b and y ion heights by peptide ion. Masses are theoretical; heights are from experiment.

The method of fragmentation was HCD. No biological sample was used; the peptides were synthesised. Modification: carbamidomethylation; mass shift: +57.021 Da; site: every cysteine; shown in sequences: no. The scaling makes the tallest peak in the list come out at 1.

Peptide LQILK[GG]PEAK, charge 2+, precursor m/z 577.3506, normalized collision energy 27
912.5513:1.00 [y7]
242.1499:0.99 [b2]
444.2453:0.57 [y4]
799.4672:0.55 [y6]
686.3832:0.32 [y5]
355.2340:0.25 [b3]
456.7793:0.10 [y7^2]
218.1499:0.09 [y2]
710.4559:0.09 [b5]
520.8086:0.07 [y8^2]
468.3181:0.05 [b4]
147.1128:0.03 [y1]
400.2372:0.02 [y6^2]
1040.6099:0.02 [y8]
936.5513:0.01 [b7]
1007.5884:0.01 [b8]

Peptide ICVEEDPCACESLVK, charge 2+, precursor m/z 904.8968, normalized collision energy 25
1063.4911:1.00 [y9]
274.1220:0.89 [b2]
373.1904:0.41 [b3]
1178.5181:0.40 [y10]
1436.6031:0.40 [y12]
746.3026:0.37 [b6]
1535.6716:0.36 [y13]
1307.5607:0.29 [y11]
502.2330:0.24 [b4]
631.2756:0.15 [b5]
848.3548:0.15 [y14^2]
768.3395:0.12 [y13^2]
735.3705:0.11 [y6]
147.1128:0.10 [y1]
446.2973:0.09 [y4]
246.1812:0.08 [y2]
806.4077:0.07 [y7]
532.2492:0.05 [y9^2]
575.3399:0.05 [y5]
966.4383:0.05 [y8]
359.2653:0.04 [y3]
1074.4231:0.04 [b9]
1662.6808:0.03 [b14]
1003.3859:0.02 [b8]
1234.4537:0.02 [b10]
1363.4963:0.02 [b11]
589.7626:0.01 [y10^2]
718.8052:0.01 [y12^2]
1563.6124:0.01 [b13]

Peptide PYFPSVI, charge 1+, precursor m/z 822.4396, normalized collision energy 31
261.1234:1.00 [b2]
415.2551:0.91 [y4]
408.1918:0.47 [b3]
562.3235:0.24 [y5]
231.1703:0.16 [y2]
592.2766:0.11 [b5]
691.3450:0.11 [b6]
318.2024:0.10 [y3]
505.2445:0.08 [b4]

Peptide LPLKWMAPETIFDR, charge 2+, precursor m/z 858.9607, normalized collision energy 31
1265.5983:1.00 [y10]
1079.5190:0.74 [y9]
877.4414:0.63 [y7]
948.4785:0.55 [y8]
211.1441:0.40 [b2]
452.3231:0.30 [b4]
802.4187:0.30 [y13^2]
697.3503:0.26 [y11^2]
840.4800:0.23 [b7]
175.1190:0.22 [y1]
638.4025:0.20 [b5]
324.2282:0.18 [b3]
769.4429:0.17 [b6]
1393.6932:0.15 [y11]
1506.7773:0.11 [y12]
651.3461:0.08 [y5]
753.8923:0.05 [y12^2]
437.2143:0.02 [y3]

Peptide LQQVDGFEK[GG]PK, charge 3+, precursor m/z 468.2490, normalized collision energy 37
244.1656:1.00 [y2]
486.3035:0.46 [y3]
242.1499:0.36 [b2]
615.3461:0.29 [y4]
370.2085:0.27 [b3]
147.1128:0.20 [y1]
819.4359:0.13 [y6]
762.4145:0.11 [y5]
934.4629:0.09 [y7]
469.2769:0.04 [b4]
641.3253:0.04 [b6]
1033.5312:0.03 [y8]

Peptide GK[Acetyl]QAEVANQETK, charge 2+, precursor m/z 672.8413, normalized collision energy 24
228.1343:1.00 [b2]
989.4898:0.87 [y9]
1117.5483:0.77 [y10]
690.3417:0.71 [y6]
918.4527:0.50 [y8]
789.4101:0.48 [y7]
356.1928:0.46 [b3]
655.3409:0.33 [b6]
619.3046:0.31 [y5]
427.2299:0.30 [b4]
559.2778:0.23 [y10^2]
556.2726:0.22 [b5]
248.1605:0.13 [y2]
726.3781:0.11 [b7]
377.2031:0.09 [y3]
505.2617:0.09 [y4]
147.1128:0.08 [y1]
644.3306:0.05 [y11^2]
968.4796:0.04 [b9]
1097.5222:0.04 [b10]
840.4210:0.03 [b8]
1198.5698:0.03 [b11]

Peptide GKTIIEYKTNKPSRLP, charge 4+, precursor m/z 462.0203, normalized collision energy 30
723.4092:1.00 [y12^2]
569.3406:0.69 [y5]
666.8671:0.41 [y11^2]
285.1739:0.37 [y5^2]
602.3458:0.31 [y10^2]
186.1237:0.30 [b2]
553.9858:0.24 [y14^3]
401.8997:0.22 [y10^3]
520.8142:0.22 [y9^2]
472.2878:0.20 [y4]
400.2554:0.18 [b4]
482.6086:0.18 [y12^3]
456.7667:0.17 [y8^2]
116.0706:0.07 [y1]
520.3032:0.07 [y13^3]
912.5261:0.07 [y8]
287.1714:0.06 [b3]
513.3395:0.06 [b5]
811.4785:0.04 [y7]
349.2214:0.03 [y6^2]
642.3821:0.03 [b6]
697.4355:0.03 [y6]
779.9512:0.03 [y13^2]
347.5452:0.02 [y9^3]
385.2558:0.02 [y3]
638.8666:0.02 [b11^2]
1040.6211:0.02 [y9]
1203.6844:0.02 [y10]
458.5977:0.01 [b12^3]

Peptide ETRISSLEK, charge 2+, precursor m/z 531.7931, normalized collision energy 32
916.4734:1.00 [b8]
787.4308:0.81 [b7]
147.1128:0.72 [y1]
467.2718:0.67 [y8^2]
674.3468:0.38 [b6]
276.1554:0.23 [y2]
563.3035:0.10 [y5]
587.3148:0.07 [b5]
387.1987:0.06 [b3]
500.2827:0.06 [b4]
676.3876:0.06 [y6]
389.2395:0.04 [y3]
476.2715:0.04 [y4]
337.6770:0.02 [b6^2]
832.4887:0.02 [y7]
394.2191:0.01 [b7^2]

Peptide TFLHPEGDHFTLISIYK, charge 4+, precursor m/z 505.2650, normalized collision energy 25
760.3932:1.00 [y13^2]
639.6683:0.72 [y16^3]
590.6456:0.67 [y15^3]
552.9509:0.28 [y14^3]
510.2922:0.21 [y4]
249.1234:0.19 [b2]
507.2646:0.19 [y13^3]
517.7382:0.19 [b9^2]
837.5081:0.18 [y7]
147.1128:0.12 [y1]
623.3763:0.11 [y5]
736.4603:0.10 [y6]
310.1761:0.09 [y2]
499.2664:0.08 [b4]
428.1999:0.07 [b11^3]
591.2723:0.05 [b10^2]
984.5764:0.05 [y8]
698.3383:0.04 [b12^2]
798.3963:0.04 [b14^2]
255.6497:0.03 [y4^2]
423.2602:0.03 [y3]
897.4101:0.03 [b8]

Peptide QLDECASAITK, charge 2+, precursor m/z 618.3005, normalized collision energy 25
994.4510:1.00 [y9]
750.3815:0.75 [y7]
590.3508:0.64 [y6]
248.1605:0.63 [y2]
519.3137:0.45 [y5]
879.4241:0.31 [y8]
242.1499:0.28 [b2]
147.1128:0.19 [y1]
361.2445:0.17 [y3]
432.2816:0.16 [y4]
497.7291:0.16 [y9^2]
486.2195:0.12 [b4]
1107.5350:0.10 [y10]
440.2157:0.09 [y8^2]
375.6944:0.07 [y7^2]
357.1768:0.06 [b3]
554.2712:0.02 [y10^2]

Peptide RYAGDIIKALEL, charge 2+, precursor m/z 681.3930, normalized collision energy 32
789.4254:1.00 [b7]
494.7823:0.69 [b9^2]
563.2573:0.38 [b5]
676.3413:0.37 [b6]
917.5203:0.33 [b8]
551.3244:0.31 [b10^2]
615.8457:0.18 [b11^2]
573.3607:0.12 [y5]
988.5574:0.11 [b9]
261.1445:0.06 [y2]
1101.6415:0.05 [b10]
459.2638:0.04 [b8^2]
374.2286:0.03 [y3]
445.2657:0.02 [y4]
686.4447:0.02 [y6]
132.1019:0.01 [y1]
799.5287:0.01 [y7]

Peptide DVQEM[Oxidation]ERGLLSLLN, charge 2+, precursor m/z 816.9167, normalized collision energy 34
246.1448:1.00 [y2]
215.1026:0.96 [b2]
1074.4884:0.96 [b9]
537.7479:0.93 [b9^2]
1187.5725:0.84 [b10]
1274.6045:0.76 [b11]
637.8059:0.73 [b11^2]
343.1612:0.64 [b3]
594.2899:0.60 [b10^2]
1387.6886:0.38 [b12]
133.0608:0.36 [y1]
472.2038:0.33 [b4]
481.2058:0.33 [b8^2]
961.4044:0.33 [b8]
904.3829:0.22 [b7]
359.2289:0.13 [y3]
619.2392:0.11 [b5]
694.3480:0.11 [b12^2]
446.2609:0.09 [y4]
885.5516:0.09 [y8]
1014.5942:0.09 [y9]
452.6951:0.07 [b7^2]
1290.6722:0.07 [y11]
748.2818:0.04 [b6]
1161.6296:0.04 [y10]